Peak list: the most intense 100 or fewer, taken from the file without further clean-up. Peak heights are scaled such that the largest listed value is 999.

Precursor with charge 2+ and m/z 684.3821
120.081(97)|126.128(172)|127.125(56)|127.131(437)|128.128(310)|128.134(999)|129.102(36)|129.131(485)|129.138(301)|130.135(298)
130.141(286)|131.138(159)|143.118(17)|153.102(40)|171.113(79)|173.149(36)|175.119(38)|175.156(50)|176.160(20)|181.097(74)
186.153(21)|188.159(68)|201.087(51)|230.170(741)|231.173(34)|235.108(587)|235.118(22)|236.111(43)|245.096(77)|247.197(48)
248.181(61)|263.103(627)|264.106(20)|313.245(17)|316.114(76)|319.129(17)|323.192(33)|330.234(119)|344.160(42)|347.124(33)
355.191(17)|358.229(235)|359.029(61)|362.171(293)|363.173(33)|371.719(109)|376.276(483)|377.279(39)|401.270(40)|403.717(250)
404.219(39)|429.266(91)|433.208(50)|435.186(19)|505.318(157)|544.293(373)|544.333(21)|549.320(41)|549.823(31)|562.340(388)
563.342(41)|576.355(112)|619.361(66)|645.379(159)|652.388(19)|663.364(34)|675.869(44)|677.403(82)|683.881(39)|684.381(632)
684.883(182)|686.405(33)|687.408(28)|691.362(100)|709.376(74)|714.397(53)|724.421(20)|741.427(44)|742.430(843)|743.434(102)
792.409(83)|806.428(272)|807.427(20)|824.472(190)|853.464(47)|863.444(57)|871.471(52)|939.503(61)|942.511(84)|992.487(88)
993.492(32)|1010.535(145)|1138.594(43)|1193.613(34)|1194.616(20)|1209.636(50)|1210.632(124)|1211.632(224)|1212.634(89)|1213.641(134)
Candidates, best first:
1) [+229.1629]-QADFTAEK[+229.1629] - 99%
Mods: a TMT 6/10/11-plex tag on the N-terminus and a TMT 6/10/11-plex tag on K8
Calculated monoisotopic mass: 1366.7498 Da
Matched intensity: 55%
Species: Homo sapiens
Measured neutral mass: 1366.750 Da
Order not shown by the fragments: none
Matched peaks: reporter = 128.13; intact tag = 230.17; p++ = 684.38; reporter = 129.13; y1 = 376.28; reporter = 127.13; b3 = 544.29; reporter = 128.13; reporter = 129.14; reporter = 130.14; reporter = 130.14; b1 = 358.23; y5 = 824.47; p++ isotope = 684.88; reporter = 126.13; reporter = 131.14; y2 = 505.32; y7 = 1010.54; a1 = 330.23; y3 = 576.36; b4 = 691.36; imm(F) = 120.08; b2 = 429.27; b7 = 992.49; b5 = 792.41; y4 = 677.40; y6 = 939.50; b6 = 863.44; reporter = 127.13; p-NH3++ = 675.87; a2 = 401.27; y1 isotope = 377.28; intact tag isotope = 231.17; a4 = 663.36; b7 isotope = 993.49; ADFT internal = 435.19

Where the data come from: Species sampled: Homo sapiens. Experimental condition: material: lung tissue; clinical group: never-smoker lung adenocarcinoma without EGFR or ALK alteration; extract: tryptic peptides, high-pH reversed-phase fraction, global proteome; fraction: 7. The protein sample was treated with trypsin for digestion. Mass spectrometer Q Exactive, fragmentation HCD.